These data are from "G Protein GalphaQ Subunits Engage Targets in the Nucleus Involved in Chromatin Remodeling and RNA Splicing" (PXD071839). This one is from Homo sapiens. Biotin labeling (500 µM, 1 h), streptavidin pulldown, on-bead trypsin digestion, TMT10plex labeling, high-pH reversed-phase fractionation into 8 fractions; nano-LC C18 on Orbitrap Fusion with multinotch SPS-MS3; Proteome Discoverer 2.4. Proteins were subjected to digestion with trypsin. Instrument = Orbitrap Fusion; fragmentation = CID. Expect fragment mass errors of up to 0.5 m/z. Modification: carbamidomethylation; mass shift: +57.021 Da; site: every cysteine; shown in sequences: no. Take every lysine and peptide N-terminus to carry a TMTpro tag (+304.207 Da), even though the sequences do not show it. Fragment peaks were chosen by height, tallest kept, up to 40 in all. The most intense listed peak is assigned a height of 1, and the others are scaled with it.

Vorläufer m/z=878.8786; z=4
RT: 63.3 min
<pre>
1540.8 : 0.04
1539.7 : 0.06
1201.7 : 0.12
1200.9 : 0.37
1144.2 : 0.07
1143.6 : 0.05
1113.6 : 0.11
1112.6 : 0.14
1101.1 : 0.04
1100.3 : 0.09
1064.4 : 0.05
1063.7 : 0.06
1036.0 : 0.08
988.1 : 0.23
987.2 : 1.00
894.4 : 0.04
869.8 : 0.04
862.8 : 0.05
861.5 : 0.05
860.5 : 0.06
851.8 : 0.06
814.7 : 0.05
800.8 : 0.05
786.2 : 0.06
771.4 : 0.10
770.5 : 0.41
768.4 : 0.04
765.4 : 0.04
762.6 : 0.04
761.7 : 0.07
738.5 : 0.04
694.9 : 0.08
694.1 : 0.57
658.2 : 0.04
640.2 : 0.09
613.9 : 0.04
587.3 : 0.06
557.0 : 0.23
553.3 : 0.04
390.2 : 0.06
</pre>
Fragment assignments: {"390.2": "y3", "553.3": "y4", "640.2": "y5", "768.4": "y6", "1112.6": "y9", "557.0": "y9^2", "613.9": "y10^2", "1539.7": "y13", "770.5": "y13^2", "862.8": "y15^2", "1063.7": "y19^2", "694.1": "b12^2", "786.2": "b14^2", "814.7": "b15^2", "894.4": "b16^2", "987.2": "b18^2", "1100.3": "b20^2", "1143.6": "b21^2", "1200.9": "b22^2", "587.3": "b4-NH3", "1113.6": "y9+i", "1540.8": "y13+i"}
Putative IDs:
  GGQGHGCVSGGQPSGCGQPESNPCSQSYSQR with an M+1 precursor (prob. 20%)
  GGQGHGCVSGGQPSGCGQ(+0.98)PESNPCSQSYSQR (prob. 20%)
  GGQGHGCVSGGQ(+0.98)PSGCGQPESNPCSQSYSQR (prob. 20%)
  GGQ(+0.98)GHGCVSGGQPSGCGQPESNPCSQSYSQR (prob. 15%)
Neutral mass: 3511.485 Da (M+1 peak)